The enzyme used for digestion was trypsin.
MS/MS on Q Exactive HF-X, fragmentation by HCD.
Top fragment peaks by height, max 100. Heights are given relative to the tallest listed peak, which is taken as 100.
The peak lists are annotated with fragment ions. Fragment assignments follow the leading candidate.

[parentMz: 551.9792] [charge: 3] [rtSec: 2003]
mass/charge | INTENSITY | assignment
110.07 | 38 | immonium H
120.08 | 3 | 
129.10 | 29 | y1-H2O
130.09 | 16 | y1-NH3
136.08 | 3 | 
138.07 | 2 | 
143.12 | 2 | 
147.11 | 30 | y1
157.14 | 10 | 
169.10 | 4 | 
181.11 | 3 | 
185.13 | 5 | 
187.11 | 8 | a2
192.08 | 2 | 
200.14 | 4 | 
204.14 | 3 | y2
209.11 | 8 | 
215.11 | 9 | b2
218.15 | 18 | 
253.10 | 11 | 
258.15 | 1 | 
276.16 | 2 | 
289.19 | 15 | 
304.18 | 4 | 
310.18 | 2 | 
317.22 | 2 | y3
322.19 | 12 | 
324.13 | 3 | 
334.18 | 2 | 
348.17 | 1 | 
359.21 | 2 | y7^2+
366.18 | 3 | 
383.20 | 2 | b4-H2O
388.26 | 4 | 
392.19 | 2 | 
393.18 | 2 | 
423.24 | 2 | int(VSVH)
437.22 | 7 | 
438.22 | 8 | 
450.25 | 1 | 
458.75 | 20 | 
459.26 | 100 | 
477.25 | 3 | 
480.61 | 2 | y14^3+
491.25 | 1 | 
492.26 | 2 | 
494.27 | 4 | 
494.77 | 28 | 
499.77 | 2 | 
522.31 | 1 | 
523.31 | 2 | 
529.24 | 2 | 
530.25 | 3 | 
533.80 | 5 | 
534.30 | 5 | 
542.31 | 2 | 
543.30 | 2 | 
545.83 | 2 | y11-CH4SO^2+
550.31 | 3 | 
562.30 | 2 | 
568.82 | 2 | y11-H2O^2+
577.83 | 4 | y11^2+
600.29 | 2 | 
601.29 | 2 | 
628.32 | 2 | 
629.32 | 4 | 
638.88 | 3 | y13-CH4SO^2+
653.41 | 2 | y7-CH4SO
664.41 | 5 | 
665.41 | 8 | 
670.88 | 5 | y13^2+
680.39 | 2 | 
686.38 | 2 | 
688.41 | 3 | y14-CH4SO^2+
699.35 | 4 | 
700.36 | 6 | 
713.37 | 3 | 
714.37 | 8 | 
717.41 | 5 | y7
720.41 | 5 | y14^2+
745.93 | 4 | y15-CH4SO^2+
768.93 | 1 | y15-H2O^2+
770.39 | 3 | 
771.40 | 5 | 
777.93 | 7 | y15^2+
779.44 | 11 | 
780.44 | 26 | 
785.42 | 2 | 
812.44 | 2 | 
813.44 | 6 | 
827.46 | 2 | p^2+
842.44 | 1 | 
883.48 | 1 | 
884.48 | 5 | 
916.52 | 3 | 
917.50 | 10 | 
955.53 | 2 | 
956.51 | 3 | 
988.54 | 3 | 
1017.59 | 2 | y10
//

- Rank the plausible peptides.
  1. VDVSVHTAKPGM(ox)VIGK [99%]